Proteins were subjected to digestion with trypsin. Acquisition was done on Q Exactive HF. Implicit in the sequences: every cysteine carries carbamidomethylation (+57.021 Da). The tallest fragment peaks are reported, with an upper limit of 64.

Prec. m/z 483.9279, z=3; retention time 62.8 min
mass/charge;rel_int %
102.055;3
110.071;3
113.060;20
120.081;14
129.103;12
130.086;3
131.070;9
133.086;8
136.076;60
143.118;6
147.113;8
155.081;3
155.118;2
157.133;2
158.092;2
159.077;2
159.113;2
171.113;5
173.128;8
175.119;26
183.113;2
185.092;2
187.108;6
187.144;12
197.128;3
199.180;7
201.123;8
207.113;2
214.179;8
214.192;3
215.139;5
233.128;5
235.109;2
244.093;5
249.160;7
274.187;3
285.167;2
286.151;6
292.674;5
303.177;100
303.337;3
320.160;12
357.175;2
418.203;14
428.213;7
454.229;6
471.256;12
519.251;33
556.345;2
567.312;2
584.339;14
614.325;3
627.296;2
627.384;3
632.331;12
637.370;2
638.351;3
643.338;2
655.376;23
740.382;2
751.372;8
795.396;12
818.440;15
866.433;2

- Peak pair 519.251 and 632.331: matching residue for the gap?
  Between the peaks lies a gap of 113.080, matching leucine or isoleucine (L/I), for which the residue mass is 113.084.

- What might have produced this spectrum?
  KVDQLAYLTN(+0.98)QR
Match confidence: almost certain, 99%
Alternatives: none found

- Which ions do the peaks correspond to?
  y2: 303.177
Y immonium: 136.076
y4: 519.251
y1: 175.119
b6: 655.376
b7: 818.440
y3: 418.203
b5: 584.339
y6: 795.396
b4: 471.256
y5: 632.331
int. LT-CO: 187.144
int. DQLA: 428.213
b4-NH3: 454.229
y2-NH3: 286.151
int. LT: 215.139
b5^2+: 292.674
int. DQ: 244.093
a6: 627.384
int. LT-H2O: 197.128
b6-NH3: 638.351
y5-H2O: 614.325
int. AY: 235.109
y7: 866.433
b6-H2O: 637.370
b5-NH3: 567.312
int. DQL: 357.175
y1-NH3: 158.092
y2-H2O: 285.167
a5: 556.345
int. AY-CO: 207.113

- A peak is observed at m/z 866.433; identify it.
  m/z 866.433 is due to y7, that is, the last 7 residues (AYLTNQR), charge 1+.

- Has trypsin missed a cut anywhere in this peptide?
  No cut occurred after K1, so the count is 1.